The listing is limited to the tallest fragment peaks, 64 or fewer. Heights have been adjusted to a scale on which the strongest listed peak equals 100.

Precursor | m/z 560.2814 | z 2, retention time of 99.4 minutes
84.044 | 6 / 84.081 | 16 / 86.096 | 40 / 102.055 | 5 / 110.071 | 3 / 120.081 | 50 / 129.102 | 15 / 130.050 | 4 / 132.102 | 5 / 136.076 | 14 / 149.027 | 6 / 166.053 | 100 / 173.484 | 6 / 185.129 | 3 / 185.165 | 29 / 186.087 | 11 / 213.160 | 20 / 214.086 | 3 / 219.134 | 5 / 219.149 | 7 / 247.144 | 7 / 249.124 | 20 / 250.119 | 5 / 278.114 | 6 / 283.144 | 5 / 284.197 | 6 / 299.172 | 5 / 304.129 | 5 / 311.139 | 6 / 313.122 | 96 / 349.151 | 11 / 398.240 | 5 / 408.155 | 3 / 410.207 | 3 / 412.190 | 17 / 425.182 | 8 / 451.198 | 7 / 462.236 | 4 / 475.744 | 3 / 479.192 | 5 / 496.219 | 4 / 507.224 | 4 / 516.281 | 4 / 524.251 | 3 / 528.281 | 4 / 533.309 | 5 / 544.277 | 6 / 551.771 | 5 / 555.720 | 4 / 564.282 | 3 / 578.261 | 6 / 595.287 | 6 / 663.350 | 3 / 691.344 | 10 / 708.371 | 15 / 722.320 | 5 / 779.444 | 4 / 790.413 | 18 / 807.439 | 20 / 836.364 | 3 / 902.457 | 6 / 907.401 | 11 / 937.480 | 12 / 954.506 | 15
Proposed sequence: VLANYFVFM[Oxidation]
Confidence: very strong, 99%
Lower-ranked matches: nothing close
Mods: oxidation on M9
Chemical formula: C55H78N10O13S
Calculated monoisotopic mass: 1118.5471 Da
Mass error: +1.1 ppm
Share of listed intensity explained: 82%
Protein: 3-hydroxy-3-methylglutaryl-coenzyme A reductase (HMGCR, P04035)
Location: 201-209
Organism: Homo sapiens
Measured neutral mass: 1118.548 Da
Fragment matches: 166.053 = y1, 313.122 = y2, 412.190 = y3, 722.320 = y5, 836.364 = y6, 907.401 = y7, 213.160 = b2, 284.197 = b3, 398.240 = b4, 708.371 = b6, 807.439 = b7, 954.506 = b8, 102.055 = y1-CH4SO, 249.124 = y2-CH4SO, 544.277 = b5-NH3, 691.344 = b6-NH3, 790.413 = b7-NH3, 937.480 = b8-NH3, 185.165 = a2, 779.444 = a7, 528.281 = precursor-CH4SO++, 551.771 = precursor-NH3++, 185.129 = internal-LA, 186.087 = internal-AN, 219.149 = internal-FV-CO, 247.144 = internal-FV, 250.119 = internal-NY-CO, 278.114 = internal-NY, 283.144 = internal-YF-CO, 299.172 = internal-LAN, 311.139 = internal-YF, 349.151 = internal-ANY, 410.207 = internal-YFV, 425.182 = internal-NYF, 462.236 = internal-LANY, 496.219 = internal-ANYF, 524.251 = internal-NYFV, 86.096 = imm(L/I), 120.081 = imm(F), 136.076 = imm(Y)

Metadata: The sample derives from Homo sapiens. Experimental condition: run type: fraction series; strain: SK-N-MC expressing HLA-A*02:01; material: cells; health: Ewing sarcoma; treatment: interferon gamma; dose: 100 IU/mL; time: 24 h; extract: HLA class I peptides (bb7.2 immunoprecipitation); fraction: 6. The experiment did not involve protease digestion of the sample. Fragmentation by HCD; spectra measured on Orbitrap Fusion.